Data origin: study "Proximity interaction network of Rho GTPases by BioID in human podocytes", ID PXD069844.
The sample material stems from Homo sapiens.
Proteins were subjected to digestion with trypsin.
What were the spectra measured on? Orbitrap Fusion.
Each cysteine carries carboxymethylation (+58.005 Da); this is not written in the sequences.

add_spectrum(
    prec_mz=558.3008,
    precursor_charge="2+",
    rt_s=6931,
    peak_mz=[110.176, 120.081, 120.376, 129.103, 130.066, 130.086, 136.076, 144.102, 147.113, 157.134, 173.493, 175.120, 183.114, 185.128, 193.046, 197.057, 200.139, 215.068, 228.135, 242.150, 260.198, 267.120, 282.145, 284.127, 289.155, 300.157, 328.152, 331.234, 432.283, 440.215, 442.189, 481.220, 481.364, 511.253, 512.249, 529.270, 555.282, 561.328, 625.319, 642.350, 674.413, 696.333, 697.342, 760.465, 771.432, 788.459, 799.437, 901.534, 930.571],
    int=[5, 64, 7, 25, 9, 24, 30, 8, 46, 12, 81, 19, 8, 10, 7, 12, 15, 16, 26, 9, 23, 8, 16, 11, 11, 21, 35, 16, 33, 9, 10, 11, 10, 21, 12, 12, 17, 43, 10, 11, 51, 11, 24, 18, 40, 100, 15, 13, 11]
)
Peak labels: y1 147.113; y2 260.198; y3 331.234; y4 432.283; y5 561.328; y6 674.413; y7 788.459; y8 901.534; b2 215.068; b3 328.152; b4 442.189; b5 555.282; y1-H2O 129.103; y1-NH3 130.086; y7-NH3 771.432; b2-H2O 197.057; a3 300.157; int AL-CO 157.134; int AL 185.128; int LN-CO 200.139; int LN 228.135
Suggested sequence: [+27.9949]-DALNIETAIK
Estimated probability: 0.85
Also possible: another sequence or form - 0.15
Modified residues: formylation on the N-terminus | Formula: C48H82N12O18 | Calculated mass: 1114.5870 Da | Error: +0.0 ppm | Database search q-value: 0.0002 | Measured neutral mass: 1114.587 Da